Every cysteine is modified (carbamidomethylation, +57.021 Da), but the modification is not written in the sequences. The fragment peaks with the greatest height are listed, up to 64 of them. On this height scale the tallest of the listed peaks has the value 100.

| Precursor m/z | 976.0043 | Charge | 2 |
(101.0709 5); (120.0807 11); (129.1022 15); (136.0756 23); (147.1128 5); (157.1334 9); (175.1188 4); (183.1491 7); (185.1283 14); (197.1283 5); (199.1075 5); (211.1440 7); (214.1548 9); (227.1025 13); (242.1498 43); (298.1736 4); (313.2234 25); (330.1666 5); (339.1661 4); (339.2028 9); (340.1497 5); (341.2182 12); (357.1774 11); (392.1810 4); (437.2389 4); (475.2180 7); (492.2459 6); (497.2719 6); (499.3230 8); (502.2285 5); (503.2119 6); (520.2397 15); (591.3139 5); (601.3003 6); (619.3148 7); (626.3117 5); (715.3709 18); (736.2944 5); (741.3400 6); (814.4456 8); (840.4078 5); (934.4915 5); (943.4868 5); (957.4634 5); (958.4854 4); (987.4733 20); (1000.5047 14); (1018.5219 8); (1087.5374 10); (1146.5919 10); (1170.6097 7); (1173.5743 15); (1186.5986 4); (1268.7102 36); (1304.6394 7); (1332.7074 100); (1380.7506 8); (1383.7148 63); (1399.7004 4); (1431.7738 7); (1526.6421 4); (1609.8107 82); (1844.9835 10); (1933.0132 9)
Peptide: QLDYVPSTIM(+15.99)ALEEVVK
How sure: 0.90
Formula: C87H143N19O29S; Mass error: -4.1 ppm; Share of listed intensity explained: 42%; Bond coverage: 6 of 16; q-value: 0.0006; Measured neutral mass: 1949.994 Da; Residues whose order the peaks leave open: Q1-L2, P6-I9, M10-V16
Peak assignments: 101.07 [a1], 129.10 [y1-H2O], 136.08 [immonium Y], 147.11 [y1], 214.15 [a2], 242.15 [b2], 339.17 [b3-H2O], 340.15 [b3-NH3], 357.18 [b3], 392.18 [internal LDY], 475.22 [internal DYVP], 492.25 [a4], 502.23 [b4-H2O], 503.21 [b4-NH3], 520.24 [b4], 591.31 [a5], 601.30 [b5-H2O], 619.31 [b5], 934.49 [y8], 1000.50 [b9-NH3], 1268.71 [y12-CH4SO], 1332.71 [y12], 1431.77 [y13]

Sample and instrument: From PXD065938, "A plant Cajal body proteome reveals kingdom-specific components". The biological material was derived from Nicotiana benthamiana. The sample: material: leaf nuclear fractions and isolated Cajal bodies; extract: fluorescence-activated sorted nuclei and particles, crosslink reversed; method: label-free, Orbitrap Exploris 480, top20 HCD; pooled peak list. Digestion protease: trypsin. The peak lists were processed by MaxQuant, which moves fragments of known charge to their 1+ m/z.